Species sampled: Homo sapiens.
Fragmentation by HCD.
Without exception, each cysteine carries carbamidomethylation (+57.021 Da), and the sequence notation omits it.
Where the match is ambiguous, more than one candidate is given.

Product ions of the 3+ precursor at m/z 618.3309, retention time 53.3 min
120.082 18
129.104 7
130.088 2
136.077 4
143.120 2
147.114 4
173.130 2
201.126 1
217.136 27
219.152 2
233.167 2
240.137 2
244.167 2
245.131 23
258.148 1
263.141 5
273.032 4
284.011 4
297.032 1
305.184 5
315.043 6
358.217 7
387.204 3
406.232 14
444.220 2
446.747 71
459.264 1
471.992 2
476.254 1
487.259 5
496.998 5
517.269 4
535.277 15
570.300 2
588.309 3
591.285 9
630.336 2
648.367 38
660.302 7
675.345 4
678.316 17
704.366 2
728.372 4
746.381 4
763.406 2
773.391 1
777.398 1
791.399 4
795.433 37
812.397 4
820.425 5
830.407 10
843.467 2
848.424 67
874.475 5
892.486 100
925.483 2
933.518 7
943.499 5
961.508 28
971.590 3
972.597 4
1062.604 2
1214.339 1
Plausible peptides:
1) KEFADSLGIPFLETSAK, probability 99%
Modifications: none; Formula: C85H133N19O27; Precursor error: +4.9 ppm; Bond coverage: 13 of 16
Ions assigned: 892.486 = y8; 446.747 = y8++; 848.424 = b8; 648.367 = y6; 795.433 = y7; 961.508 = b9; 217.136 = PF-CO internal; 245.131 = PF internal; 120.082 = imm F; 678.316 = b6; 535.277 = y5; 406.232 = y4; 830.407 = b8-H2O; 591.285 = b5; 933.518 = a9; 660.302 = b6-H2O; 358.217 = IPF internal; 129.104 = y1-H2O; 820.425 = a8; 874.475 = y8-H2O; 305.184 = y3; 487.259 = PFLE internal; 943.499 = b9-H2O; 791.399 = b7; 147.114 = y1; 517.269 = y5-H2O; 675.345 = PFLETS internal; 588.309 = PFLET internal; 387.204 = b3-H2O; 130.088 = y1-NH3; 763.406 = a7; 240.137 = b2-H2O; 773.391 = b7-H2O; 201.126 = y2-NH3; 258.148 = b2; 476.254 = b4